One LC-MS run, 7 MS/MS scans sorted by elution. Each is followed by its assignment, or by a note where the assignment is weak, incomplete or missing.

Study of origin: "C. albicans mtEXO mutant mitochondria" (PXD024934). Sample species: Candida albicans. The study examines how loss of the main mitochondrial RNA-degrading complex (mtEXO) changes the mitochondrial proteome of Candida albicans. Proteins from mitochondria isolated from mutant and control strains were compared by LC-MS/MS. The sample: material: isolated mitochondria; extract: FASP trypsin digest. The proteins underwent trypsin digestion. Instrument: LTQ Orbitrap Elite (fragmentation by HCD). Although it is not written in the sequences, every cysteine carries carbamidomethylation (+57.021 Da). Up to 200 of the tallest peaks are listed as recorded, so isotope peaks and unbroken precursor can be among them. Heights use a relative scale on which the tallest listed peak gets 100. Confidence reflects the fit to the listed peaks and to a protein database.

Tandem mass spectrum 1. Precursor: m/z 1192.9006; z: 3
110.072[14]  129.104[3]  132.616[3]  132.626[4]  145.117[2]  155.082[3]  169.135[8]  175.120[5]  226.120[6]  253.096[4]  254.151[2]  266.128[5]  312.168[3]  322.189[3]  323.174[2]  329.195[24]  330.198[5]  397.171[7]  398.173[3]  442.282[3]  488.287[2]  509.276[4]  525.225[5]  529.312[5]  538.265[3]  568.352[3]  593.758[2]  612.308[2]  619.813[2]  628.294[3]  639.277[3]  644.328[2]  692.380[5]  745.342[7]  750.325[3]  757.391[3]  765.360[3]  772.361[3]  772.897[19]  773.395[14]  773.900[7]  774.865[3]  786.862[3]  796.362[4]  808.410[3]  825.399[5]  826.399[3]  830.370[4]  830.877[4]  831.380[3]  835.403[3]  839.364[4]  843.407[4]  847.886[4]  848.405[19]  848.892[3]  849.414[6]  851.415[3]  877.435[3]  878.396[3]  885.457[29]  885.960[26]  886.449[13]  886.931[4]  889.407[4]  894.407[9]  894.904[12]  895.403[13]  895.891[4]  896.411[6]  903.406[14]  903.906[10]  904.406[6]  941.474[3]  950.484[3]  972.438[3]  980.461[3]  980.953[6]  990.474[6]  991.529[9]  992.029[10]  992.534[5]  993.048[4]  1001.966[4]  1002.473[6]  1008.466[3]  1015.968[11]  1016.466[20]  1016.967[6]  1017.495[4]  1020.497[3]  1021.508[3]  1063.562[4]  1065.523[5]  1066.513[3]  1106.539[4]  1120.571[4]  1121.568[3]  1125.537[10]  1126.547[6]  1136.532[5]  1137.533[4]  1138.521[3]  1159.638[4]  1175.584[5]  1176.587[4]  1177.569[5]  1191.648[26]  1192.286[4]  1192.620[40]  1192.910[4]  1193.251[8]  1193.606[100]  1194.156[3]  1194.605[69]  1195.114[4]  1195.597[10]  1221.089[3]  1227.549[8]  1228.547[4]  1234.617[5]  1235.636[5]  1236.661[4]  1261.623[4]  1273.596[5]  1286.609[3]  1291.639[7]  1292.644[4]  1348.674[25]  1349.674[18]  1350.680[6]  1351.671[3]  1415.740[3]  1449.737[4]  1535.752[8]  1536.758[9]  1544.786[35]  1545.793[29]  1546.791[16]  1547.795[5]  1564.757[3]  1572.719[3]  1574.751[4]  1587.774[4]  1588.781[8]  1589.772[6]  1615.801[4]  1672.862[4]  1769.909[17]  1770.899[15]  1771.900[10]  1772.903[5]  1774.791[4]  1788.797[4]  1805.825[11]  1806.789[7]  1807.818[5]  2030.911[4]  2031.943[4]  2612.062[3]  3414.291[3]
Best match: MQHQNQQQLHDTTSQPGAPVGGGGGGGGSIYSLPGR as its M+2 isotope
Probability correct: 0.98
Calculated monoisotopic mass: 3573.6767 Da | Matched intensity: 48% | Cleavages seen: 21 of 35 | Residues whose order the peaks leave open: M1-H3, Q6-L9, D11-T12, T13-S14, P19-V20, G26-I30, P34-G35
Explained peaks: y1 = 175.12, y3 = 329.20, y4 = 442.28, y5 = 529.31, y6 = 692.38, y11 = 1063.56, y12 = 1120.57, y14 = 1234.62, y15 = 1291.64, y16 = 1348.67, y18 = 1544.79, y18²⁺ = 772.90, y19 = 1615.80, y19²⁺ = 808.41, y20 = 1672.86, y21 = 1769.91, y21²⁺ = 885.46, b3 = 397.17, b4 = 525.23, b5 = 639.28, b9 = 1136.53, b10 = 1273.60, b12²⁺ = 745.34, b14²⁺ = 839.36, b15 = 1805.83, b15²⁺ = 903.41, b17²⁺ = 980.46, b18 = 2030.91, b18²⁺ = 1015.97, y3-NH3 = 312.17, b10-H2O²⁺ = 628.29, b13-H2O = 1572.72, b13-H2O²⁺ = 786.86, b14-H2O²⁺ = 830.37, b15-NH3 = 1788.80, b15-H2O²⁺ = 894.41, b15-NH3²⁺ = 894.90, PG internal = 155.08, QP internal = 226.12, HD internal = 253.10, PVG internal = 254.15, QH internal = 266.13, PGAP internal = 323.17, H immonium = 110.07, y3 13C = 330.20, b3 13C = 398.17, y18²⁺ 13C = 773.40, y18²⁺ 13C2 = 773.90, b14-H2O²⁺ 13C = 830.88, b14-H2O²⁺ 13C2 = 831.38, y21²⁺ 13C = 885.96, b15-NH3²⁺ 13C = 895.40, b15²⁺ 13C = 903.91, b15²⁺ 13C2 = 904.41, b18²⁺ 13C = 1016.47, b18²⁺ 13C2 = 1016.97, y12 13C = 1121.57, b9 13C = 1137.53, y15 13C = 1292.64, y16 13C = 1349.67, y16 13C2 = 1350.68, y18 13C = 1545.79, y18 13C2 = 1546.79, y18 13C3 = 1547.80, y21 13C = 1770.90, y21 13C2 = 1771.90, y21 13C3 = 1772.90

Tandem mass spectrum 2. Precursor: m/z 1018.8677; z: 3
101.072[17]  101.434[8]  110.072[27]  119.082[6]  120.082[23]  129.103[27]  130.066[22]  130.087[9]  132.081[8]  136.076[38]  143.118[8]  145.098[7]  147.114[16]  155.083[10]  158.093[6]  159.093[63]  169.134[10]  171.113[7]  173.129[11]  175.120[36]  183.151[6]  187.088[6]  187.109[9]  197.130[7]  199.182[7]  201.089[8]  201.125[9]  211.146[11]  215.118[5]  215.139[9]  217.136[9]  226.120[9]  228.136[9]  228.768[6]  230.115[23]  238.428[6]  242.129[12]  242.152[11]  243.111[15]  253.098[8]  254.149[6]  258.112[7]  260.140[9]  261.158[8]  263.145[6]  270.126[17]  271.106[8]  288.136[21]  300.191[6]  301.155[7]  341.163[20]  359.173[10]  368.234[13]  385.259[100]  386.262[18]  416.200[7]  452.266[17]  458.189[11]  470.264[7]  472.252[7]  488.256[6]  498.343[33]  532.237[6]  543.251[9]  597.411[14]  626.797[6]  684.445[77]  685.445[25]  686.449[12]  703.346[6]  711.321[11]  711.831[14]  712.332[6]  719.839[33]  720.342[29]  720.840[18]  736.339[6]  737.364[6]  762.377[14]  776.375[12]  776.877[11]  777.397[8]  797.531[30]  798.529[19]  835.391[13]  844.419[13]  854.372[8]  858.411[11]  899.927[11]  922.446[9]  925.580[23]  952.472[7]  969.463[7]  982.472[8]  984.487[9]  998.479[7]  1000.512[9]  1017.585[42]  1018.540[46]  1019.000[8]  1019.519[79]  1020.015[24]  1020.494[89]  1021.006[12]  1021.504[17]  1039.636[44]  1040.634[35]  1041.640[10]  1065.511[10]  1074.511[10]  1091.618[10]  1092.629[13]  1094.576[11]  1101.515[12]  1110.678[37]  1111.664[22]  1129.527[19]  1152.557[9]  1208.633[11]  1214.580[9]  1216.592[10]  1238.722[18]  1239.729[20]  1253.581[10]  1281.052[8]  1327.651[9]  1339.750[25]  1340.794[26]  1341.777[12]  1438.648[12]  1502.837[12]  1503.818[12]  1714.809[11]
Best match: WTAIDKEHINDDIYTQANQISVIPLR as its M+1 isotope
Probability correct: 0.98
Calculated monoisotopic mass: 3052.5618 Da | Matched intensity: 53% | Cleavages seen: 19 of 25 | Residues whose order the peaks leave open: W1-T2, D5-E7, H8-I9, P24-L25
Explained peaks: y1 = 175.12, y3 = 385.26, y4 = 498.34, y5 = 597.41, y6 = 684.45, y7 = 797.53, y8 = 925.58, y9 = 1039.64, y10 = 1110.68, y11 = 1238.72, y12 = 1339.75, y13 = 1502.84, b2 = 288.14, b3 = 359.17, b4 = 472.25, b7 = 844.42, b9 = 1094.58, b10 = 1208.63, b12 = 1438.65, b12²⁺ = 719.84, b13²⁺ = 776.38, b14 = 1714.81, y1-NH3 = 158.09, y3-NH3 = 368.23, b2-H2O = 270.13, b3-H2O = 341.16, b12-NH3²⁺ = 711.32, b15-NH3²⁺ = 899.93, a2 = 260.14, IS-CO internal = 173.13, IP-CO internal = 183.15, SV internal = 187.11, IS internal = 201.13, IP internal = 211.15, IN internal = 228.14, TQ internal = 230.12, QI internal = 242.15, NQ internal = 243.11, ISV internal = 300.19, INDD internal = 458.19, Q immonium = 101.07, H immonium = 110.07, Y immonium = 136.08, W immonium = 159.09, y3 13C = 386.26, y6 13C = 685.45, y6 13C2 = 686.45, b12²⁺ 13C = 720.34, b12²⁺ 13C2 = 720.84, b13²⁺ 13C = 776.88, y7 13C = 798.53, y9 13C = 1040.63, y9 13C2 = 1041.64, y11 13C = 1239.73

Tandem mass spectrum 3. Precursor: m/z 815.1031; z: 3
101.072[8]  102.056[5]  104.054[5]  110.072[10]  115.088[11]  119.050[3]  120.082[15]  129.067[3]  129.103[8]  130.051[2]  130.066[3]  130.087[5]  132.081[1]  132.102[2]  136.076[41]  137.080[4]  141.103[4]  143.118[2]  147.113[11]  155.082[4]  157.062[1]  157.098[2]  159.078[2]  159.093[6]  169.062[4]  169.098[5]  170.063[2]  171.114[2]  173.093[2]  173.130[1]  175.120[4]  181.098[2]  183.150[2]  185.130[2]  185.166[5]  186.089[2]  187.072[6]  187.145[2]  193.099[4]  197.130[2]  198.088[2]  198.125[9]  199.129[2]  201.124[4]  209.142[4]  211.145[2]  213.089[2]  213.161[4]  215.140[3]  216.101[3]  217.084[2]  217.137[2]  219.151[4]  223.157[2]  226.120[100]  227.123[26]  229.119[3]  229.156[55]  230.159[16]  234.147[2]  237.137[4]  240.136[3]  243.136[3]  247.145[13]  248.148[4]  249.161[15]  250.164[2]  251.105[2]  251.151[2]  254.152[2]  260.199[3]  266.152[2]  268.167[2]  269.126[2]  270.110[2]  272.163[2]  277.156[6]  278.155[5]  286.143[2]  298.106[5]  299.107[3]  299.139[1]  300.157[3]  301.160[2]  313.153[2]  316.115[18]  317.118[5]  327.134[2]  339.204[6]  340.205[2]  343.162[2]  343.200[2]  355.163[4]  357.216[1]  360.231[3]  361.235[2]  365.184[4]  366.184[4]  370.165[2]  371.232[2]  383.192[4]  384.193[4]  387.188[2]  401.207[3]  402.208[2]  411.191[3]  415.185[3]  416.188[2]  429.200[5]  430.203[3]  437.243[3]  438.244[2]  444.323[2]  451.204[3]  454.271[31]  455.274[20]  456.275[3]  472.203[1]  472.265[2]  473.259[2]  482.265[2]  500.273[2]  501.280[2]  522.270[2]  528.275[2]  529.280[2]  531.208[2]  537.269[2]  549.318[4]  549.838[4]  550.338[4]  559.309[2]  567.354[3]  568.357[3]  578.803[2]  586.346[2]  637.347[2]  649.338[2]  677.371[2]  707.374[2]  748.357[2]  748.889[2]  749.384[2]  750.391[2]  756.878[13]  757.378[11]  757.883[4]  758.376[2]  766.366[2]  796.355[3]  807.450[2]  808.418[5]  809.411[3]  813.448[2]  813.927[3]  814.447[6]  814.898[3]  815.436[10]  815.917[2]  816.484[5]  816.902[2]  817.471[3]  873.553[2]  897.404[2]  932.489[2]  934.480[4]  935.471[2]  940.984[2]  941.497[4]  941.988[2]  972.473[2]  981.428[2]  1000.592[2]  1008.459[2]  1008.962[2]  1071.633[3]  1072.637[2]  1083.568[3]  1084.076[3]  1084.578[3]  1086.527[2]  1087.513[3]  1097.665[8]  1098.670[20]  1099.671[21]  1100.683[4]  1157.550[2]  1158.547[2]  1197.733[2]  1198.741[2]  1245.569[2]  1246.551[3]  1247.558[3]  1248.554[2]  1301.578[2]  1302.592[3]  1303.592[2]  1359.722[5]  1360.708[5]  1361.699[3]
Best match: no peptide assigned

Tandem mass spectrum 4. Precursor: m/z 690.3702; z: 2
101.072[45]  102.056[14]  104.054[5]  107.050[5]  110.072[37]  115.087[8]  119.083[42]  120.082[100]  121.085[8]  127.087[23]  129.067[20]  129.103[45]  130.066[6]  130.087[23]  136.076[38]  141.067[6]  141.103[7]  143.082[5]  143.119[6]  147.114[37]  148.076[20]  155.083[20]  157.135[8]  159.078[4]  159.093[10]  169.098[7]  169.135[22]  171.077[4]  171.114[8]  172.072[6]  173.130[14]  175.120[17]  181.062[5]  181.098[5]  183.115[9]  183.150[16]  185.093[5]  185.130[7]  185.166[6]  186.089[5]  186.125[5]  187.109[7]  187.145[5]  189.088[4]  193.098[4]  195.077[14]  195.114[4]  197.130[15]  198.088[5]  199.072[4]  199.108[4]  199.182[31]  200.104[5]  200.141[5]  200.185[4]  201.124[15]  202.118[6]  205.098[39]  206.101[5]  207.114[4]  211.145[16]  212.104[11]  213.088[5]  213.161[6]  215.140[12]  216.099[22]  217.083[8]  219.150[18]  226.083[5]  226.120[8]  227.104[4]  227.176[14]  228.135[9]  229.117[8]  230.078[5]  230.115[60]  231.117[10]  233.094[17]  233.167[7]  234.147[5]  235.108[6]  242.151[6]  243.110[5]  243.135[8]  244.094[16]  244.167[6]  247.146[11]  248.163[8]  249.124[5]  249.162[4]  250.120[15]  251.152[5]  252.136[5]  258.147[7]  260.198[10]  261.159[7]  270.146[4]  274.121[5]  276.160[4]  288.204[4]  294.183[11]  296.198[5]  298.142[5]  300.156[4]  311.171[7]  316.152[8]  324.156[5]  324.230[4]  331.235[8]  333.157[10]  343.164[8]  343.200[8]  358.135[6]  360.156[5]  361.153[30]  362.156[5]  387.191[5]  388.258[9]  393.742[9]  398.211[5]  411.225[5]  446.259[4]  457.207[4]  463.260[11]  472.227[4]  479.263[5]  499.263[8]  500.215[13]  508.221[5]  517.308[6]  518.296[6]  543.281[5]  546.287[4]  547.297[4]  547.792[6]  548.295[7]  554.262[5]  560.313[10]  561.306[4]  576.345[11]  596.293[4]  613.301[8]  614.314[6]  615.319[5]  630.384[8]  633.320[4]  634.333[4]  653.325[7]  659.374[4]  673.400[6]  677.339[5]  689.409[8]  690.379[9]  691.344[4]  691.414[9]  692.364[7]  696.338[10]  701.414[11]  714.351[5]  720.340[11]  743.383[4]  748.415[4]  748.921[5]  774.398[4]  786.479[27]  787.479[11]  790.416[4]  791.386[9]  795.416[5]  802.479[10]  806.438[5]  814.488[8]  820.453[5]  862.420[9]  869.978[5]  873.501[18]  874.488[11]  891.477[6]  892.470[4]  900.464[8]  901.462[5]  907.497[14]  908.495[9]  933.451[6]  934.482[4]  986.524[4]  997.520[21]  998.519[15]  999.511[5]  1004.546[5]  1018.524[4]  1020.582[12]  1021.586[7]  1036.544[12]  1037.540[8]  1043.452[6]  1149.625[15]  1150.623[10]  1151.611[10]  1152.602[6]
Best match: TQLESFINDALK as its M+1 isotope
Probability correct: 0.99
Calculated monoisotopic mass: 1377.7140 Da | Matched intensity: 25% | Cleavages seen: 10 of 11 | Residues whose order the peaks leave open: T1-Q2
Explained peaks: y1 = 147.11, y2 = 260.20, y3 = 331.24, y4 = 446.26, y5 = 560.31, y6 = 673.40, y7 = 820.45, y8 = 907.50, y9 = 1036.54, y10 = 1149.63, b2 = 230.12, b3 = 343.20, y1-H2O = 129.10, y1-NH3 = 130.09, y5-NH3 = 543.28, y9-H2O = 1018.52, b2-H2O = 212.10, b2-NH3 = 213.09, a2 = 202.12, DAL internal = 300.16, IND internal = 343.16, Q immonium = 101.07, E immonium = 102.06, F immonium = 120.08, F immonium 13C = 121.09, b2 13C = 231.12, y8 13C = 908.50, y9 13C = 1037.54, y10 13C = 1150.62

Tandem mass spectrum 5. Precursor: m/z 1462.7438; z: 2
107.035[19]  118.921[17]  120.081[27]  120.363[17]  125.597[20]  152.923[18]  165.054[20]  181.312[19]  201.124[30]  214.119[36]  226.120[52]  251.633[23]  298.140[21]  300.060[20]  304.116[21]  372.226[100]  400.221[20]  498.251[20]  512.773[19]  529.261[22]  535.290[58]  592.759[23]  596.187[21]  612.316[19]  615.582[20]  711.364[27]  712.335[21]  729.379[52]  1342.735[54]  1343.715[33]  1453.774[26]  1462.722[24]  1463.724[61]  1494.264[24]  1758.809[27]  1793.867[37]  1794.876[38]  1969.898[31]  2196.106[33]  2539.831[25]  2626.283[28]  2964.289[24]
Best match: TVESVNVIISTYCDPVLGDVQVYPQK as its M+1 isotope
Probability correct: 0.15
Other contenders: TVESVNVIISTYCDPVLGDVQ[+0.9840]VYPQK [0.15]
A deamidated peptide is hard to tell from a heavier isotope of the unmodified one.
Explained peaks under the best match: y3 = 372.23, y4 = 535.29, y12 = 1342.74, b2 = 201.12, b7 = 729.38, b5-H2O = 498.25, b7-H2O = 711.36, SVNV internal = 400.22

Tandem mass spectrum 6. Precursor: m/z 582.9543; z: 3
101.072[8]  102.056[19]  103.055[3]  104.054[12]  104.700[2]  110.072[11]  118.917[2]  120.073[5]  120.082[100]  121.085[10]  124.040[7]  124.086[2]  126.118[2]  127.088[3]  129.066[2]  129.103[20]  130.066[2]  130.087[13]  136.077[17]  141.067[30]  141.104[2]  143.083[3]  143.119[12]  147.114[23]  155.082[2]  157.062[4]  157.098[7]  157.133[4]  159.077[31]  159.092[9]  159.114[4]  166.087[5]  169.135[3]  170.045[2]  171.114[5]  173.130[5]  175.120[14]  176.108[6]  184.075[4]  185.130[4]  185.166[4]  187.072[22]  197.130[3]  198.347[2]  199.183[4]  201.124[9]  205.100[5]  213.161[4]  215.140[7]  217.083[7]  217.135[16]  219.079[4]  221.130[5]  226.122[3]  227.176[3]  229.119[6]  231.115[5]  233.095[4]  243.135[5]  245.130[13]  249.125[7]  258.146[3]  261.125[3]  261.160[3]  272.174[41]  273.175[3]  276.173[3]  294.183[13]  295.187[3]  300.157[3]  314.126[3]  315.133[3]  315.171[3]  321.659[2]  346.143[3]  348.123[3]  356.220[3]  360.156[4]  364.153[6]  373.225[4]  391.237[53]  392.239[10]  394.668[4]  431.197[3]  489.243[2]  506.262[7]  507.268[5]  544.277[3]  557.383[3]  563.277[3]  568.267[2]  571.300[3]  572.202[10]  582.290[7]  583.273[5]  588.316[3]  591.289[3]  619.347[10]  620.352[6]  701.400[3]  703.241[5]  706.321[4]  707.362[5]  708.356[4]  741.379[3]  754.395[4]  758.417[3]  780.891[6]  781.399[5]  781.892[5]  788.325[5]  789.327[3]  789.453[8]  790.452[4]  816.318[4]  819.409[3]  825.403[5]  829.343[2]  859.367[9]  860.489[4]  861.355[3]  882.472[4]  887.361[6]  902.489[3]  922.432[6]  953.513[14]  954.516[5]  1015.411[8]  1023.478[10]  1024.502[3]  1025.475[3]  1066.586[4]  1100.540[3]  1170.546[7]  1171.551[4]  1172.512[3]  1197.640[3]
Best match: GEFTDMIAAGIIDPFK plus a sodium ion in place of a proton (+21.982 Da), site not determined
Probability correct: 0.90
Explained peaks: y1 = 147.11, y2 = 294.18, y3 = 391.24, y4 = 506.26, y5 = 619.35, y7 = 789.45, y8 = 860.49, y13²⁺ = 707.36, y14²⁺ = 780.89, b2 = 187.07, b5 = 572.20, b6 = 703.24, b7 = 816.32, b8 = 887.36, b10 = 1015.41, y1-H2O = 129.10, y1-NH3 = 130.09, y2-H2O = 276.17, y3-H2O = 373.23, y4-NH3 = 489.24, a2 = 159.08, a7 = 788.33, a8 = 859.37, DPF internal = 360.16, E immonium = 102.06, M immonium = 104.05, F immonium = 120.08, F immonium 13C = 121.09, y2 13C = 295.19, y3 13C = 392.24, y5 13C = 620.35, y14²⁺ 13C = 781.40, a7 13C = 789.33, y7 13C = 790.45

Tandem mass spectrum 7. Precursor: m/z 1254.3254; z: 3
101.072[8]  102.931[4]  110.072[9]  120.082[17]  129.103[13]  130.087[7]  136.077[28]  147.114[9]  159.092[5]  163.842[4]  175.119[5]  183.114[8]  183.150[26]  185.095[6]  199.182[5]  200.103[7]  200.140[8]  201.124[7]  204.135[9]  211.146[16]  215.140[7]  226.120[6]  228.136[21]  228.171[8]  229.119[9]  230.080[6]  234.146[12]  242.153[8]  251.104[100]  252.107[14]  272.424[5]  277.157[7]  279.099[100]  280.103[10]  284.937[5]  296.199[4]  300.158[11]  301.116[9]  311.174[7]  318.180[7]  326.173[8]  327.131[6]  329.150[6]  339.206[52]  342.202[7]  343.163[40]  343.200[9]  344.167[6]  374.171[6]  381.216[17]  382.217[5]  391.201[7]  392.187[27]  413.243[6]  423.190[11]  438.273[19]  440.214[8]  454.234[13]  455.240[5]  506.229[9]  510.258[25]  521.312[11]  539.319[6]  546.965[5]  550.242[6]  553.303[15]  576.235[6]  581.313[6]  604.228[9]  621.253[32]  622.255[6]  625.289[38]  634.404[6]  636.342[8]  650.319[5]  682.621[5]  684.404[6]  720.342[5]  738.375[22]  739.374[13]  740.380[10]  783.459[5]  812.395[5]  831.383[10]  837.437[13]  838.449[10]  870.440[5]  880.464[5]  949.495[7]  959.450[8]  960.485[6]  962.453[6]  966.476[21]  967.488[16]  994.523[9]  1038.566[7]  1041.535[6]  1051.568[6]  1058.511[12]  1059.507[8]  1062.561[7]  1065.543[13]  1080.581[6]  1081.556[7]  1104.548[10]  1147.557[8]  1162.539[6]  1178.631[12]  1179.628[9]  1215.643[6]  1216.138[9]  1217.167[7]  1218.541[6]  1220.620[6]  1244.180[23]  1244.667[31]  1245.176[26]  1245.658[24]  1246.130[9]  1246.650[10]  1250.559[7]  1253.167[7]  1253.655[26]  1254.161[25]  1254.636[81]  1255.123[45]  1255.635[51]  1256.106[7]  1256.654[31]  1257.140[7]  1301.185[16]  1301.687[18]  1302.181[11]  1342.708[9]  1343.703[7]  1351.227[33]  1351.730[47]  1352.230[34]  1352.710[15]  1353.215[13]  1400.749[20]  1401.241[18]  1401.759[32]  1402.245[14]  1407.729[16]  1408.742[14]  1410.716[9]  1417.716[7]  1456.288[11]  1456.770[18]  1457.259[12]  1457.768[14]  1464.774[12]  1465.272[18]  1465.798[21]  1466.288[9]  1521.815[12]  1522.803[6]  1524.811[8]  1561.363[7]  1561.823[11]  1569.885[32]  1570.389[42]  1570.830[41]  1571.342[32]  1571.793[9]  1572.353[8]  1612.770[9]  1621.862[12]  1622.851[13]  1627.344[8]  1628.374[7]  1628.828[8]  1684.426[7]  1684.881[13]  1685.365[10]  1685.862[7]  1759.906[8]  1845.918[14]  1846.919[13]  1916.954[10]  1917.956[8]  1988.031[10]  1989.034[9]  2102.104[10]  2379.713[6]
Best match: DYLNDPIQVTIGSLELAASHTITQLVEVIDEFSK as its M+2 isotope
Probability correct: 0.99
Calculated monoisotopic mass: 3757.9302 Da | Matched intensity: 54% | Cleavages seen: 22 of 33 | Residues whose order the peaks leave open: D1-Y2, P6-I7, T10-I11, S13-L16, A17-H20, T21-I22, T23-Q24
Explained peaks: y1 = 147.11, y2 = 234.15, y3 = 381.22, y4 = 510.26, y5 = 625.29, y6 = 738.38, y7 = 837.44, y8 = 966.48, y9 = 1065.54, y10 = 1178.63, y12 = 1407.73, y14 = 1621.86, y18 = 1988.03, y18²⁺ = 994.52, y22²⁺ = 1215.64, y23²⁺ = 1244.18, y25²⁺ = 1351.23, y26²⁺ = 1400.75, y27²⁺ = 1464.77, y29²⁺ = 1569.89, y30²⁺ = 1627.34, b2 = 279.10, b3 = 392.19, b4 = 506.23, b5 = 621.25, b7 = 831.38, b8 = 959.45, b9 = 1058.51, y1-H2O = 129.10, y1-NH3 = 130.09, y10-NH3²⁺ = 581.31, y25-NH3²⁺ = 1342.71, y27-NH3²⁺ = 1456.29, y29-NH3²⁺ = 1561.36, b3-H2O = 374.17, b5-NH3 = 604.23, a2 = 251.10, p³⁺ = 1253.66, VT-H2O internal = 183.11, PI-CO internal = 183.15, LN-CO internal = 200.14, VT internal = 201.12, PI internal = 211.15, TI internal = 215.14, LN internal = 228.14, VE internal = 229.12, ND internal = 230.08, IQ internal = 242.15, YL internal = 277.16, DPI internal = 326.17, NDP internal = 327.13, PIQ internal = 339.21, LVE internal = 342.20, LND internal = 343.16, ITQ internal = 343.20, YLN internal = 391.20, PIQV internal = 438.27, LNDP internal = 440.21, DPIQ internal = 454.23, PIQVT internal = 539.32, Q immonium = 101.07, H immonium = 110.07, F immonium = 120.08, Y immonium = 136.08, a2 13C = 252.11, b2 13C = 280.10, LND internal 13C = 344.17, y3 13C = 382.22, DPIQ internal 13C = 455.24, b5 13C = 622.26, y6 13C = 739.37, y6 13C2 = 740.38, y8 13C = 967.49, b9 13C = 1059.51, y10 13C = 1179.63, y22²⁺ 13C = 1216.14, y25²⁺ 13C = 1351.73, y25²⁺ 13C2 = 1352.23, y26²⁺ 13C = 1401.24, y12 13C = 1408.74, y27²⁺ 13C = 1465.27, y29²⁺ 13C = 1570.39, y18 13C = 1989.03